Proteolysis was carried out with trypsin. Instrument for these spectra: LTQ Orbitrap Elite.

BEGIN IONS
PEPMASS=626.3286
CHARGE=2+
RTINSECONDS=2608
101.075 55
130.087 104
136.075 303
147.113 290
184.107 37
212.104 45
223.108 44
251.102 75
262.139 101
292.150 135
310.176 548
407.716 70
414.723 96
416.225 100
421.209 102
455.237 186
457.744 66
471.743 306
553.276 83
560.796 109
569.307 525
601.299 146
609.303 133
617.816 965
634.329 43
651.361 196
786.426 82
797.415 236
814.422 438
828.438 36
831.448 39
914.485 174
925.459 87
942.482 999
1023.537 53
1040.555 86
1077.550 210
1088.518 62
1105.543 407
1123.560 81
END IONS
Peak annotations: 147.11 y1 | 310.18 y2 | 601.30 y4 | 797.42 y6 | 1040.56 y8 | 569.31 y9²⁺ | 212.10 b2 | 455.24 b4 | 651.36 b6 | 814.42 b7 | 407.72 b7²⁺ | 942.48 b8 | 471.74 b8²⁺ | 1105.54 b9 | 553.28 b9²⁺ | 130.09 y1-NH3 | 421.21 y3-NH3 | 1023.54 y8-NH3 | 560.80 y9-NH3²⁺ | 634.33 b6-NH3 | 925.46 b8-NH3 | 1088.52 b9-NH3 | 184.11 a2 | 786.43 a7 | 914.49 a8 | 1077.55 a9 | 617.82 precursor-NH3²⁺ | 136.08 immonium Y
Candidates:
* NPSRPVYQYK: 99%
PTMs: none; Elemental formula: C57H86N16O16; Backbone bonds with an ion: 7 of 9; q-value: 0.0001; Precursor neutral mass: 1250.643 Da; Cleavage: one end was not made by the enzyme